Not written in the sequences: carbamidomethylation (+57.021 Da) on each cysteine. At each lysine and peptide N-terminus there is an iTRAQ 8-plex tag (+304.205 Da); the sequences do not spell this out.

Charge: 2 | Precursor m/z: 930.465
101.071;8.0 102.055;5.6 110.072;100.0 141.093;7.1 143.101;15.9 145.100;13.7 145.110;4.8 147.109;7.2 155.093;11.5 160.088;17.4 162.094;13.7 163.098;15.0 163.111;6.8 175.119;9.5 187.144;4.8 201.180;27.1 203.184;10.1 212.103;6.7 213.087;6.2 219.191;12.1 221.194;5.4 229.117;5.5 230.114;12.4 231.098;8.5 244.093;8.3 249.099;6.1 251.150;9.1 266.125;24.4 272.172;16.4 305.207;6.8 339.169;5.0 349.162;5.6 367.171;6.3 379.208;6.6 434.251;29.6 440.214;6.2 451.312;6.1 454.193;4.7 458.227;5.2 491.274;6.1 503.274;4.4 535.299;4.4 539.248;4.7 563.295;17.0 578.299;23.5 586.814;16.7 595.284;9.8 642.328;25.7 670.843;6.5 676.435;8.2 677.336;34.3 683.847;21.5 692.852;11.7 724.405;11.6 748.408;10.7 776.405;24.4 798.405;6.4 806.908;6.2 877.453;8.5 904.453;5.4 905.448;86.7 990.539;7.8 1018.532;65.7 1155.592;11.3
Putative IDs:
1) EENVEIHQTLDQT - 99%
Modifications: only the fixed ones
Molecular formula: C71[13C]7H126N21[15N]O30
Theoretical neutral mass: 1858.9215 Da
Intensity explained: 65%
Observed mass: 1858.915 Da
Order taken from the database: L10-D11, Q12-T13
Explained peaks:
101.071 imm. Q
102.055 y1-H2O
110.072 imm. H
229.117 internal VE
230.114 y2-H2O
231.098 y2-NH3
244.093 internal EN
251.150 internal IH
266.125 internal HQ
349.162 internal HQT-H2O
367.171 internal HQT
379.208 internal IHQ
434.251 b1
458.227 y4-H2O
535.299 a2
563.295 b2
578.299 b7 2+
642.328 b8 2+
677.336 b3
683.847 b9-H2O 2+
692.852 b9 2+
748.408 a4
776.405 b4
806.908 b11 2+
877.453 a5
905.448 b5
990.539 a6
1018.532 b6
1155.592 b7

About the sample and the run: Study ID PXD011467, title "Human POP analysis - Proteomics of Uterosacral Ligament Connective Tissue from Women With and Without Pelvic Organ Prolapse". Taxonomy: Homo sapiens. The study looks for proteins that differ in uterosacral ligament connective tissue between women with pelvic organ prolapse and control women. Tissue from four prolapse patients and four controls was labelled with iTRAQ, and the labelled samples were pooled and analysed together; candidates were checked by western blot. Conditions of this sample: material: uterosacral ligament connective tissue. Enzyme used for proteolysis: trypsin. Instrument | Q Exactive.